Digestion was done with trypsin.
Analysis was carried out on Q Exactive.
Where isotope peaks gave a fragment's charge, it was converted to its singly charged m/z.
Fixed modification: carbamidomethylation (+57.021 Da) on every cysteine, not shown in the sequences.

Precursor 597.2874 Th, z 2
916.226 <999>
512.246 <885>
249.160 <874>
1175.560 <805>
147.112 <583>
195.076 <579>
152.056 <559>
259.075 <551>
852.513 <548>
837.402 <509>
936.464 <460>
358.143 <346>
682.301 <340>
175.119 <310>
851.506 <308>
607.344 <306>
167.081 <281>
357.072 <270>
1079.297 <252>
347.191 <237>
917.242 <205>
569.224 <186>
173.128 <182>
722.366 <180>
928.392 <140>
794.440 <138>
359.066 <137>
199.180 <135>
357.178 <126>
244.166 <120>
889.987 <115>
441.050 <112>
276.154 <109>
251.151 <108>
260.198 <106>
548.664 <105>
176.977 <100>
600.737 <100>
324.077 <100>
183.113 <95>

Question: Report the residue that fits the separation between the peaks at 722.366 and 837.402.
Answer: With a residue mass of 115.027, aspartate (D) matches the gap of 115.036.

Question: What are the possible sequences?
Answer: QEVDDLFAEK
Confidence in the match: 99%
Alternatives: nothing close

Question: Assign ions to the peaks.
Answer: y1 = 147.11, y7 = 837.40, y8 = 936.46, b6-H2O = 682.30, y5 = 607.34, y3 = 347.19, b5-H2O = 569.22, y6 = 722.37, b3 = 357.18, y2 = 276.15

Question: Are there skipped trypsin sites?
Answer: Missed cleavages: none.

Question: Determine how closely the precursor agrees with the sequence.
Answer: Theory gives m/z 597.2879; the error is then -0.8 ppm.